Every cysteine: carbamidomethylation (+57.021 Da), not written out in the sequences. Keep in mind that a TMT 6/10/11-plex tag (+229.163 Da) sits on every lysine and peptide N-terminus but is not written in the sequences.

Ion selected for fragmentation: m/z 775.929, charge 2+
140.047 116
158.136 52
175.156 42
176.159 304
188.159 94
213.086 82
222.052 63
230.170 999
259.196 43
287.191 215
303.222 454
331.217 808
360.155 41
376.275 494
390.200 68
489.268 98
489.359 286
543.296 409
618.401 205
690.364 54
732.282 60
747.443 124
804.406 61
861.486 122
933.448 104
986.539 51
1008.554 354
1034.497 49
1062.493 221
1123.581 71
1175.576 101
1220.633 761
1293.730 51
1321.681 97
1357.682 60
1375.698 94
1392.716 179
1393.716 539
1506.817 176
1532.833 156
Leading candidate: TPDFNEEIK, very high
Modified residues: only the fixed ones; Theoretical neutral mass: 1549.8394 Da; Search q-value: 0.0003; From protein: Dedicator of cytokinesis protein 7 (NEMVEDRAFT_v1g241086, A7RW14); Location: 664-672; Organism: Nematostella vectensis; Order not shown by the fragments: none
Ions assigned: 376.275 -> y(1)+, 489.359 -> y(2)+, 618.401 -> y(3)+, 747.443 -> y(4)+, 861.486 -> y(5)+, 1008.554 -> y(6)+, 1123.581 -> y(7)+, 1220.633 -> y(8)+, 331.217 -> b(1)+, 543.296 -> b(3)+, 690.364 -> b(4)+, 804.406 -> b(5)+, 933.448 -> b(6)+, 1062.493 -> b(7)+, 1175.576 -> b(8)+, 303.222 -> a(1)+, 1034.497 -> a(7)+, 213.086 -> internal PD, 360.155 -> internal PDF, 732.282 -> internal PDFNEE, 230.170 -> intact tag

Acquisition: The specimen is from Nematostella vectensis. Conditions of this sample: material: decellularized mesoglea (extracellular matrix). Proteins were subjected to digestion with trypsin. Instrument for these spectra: Q Exactive.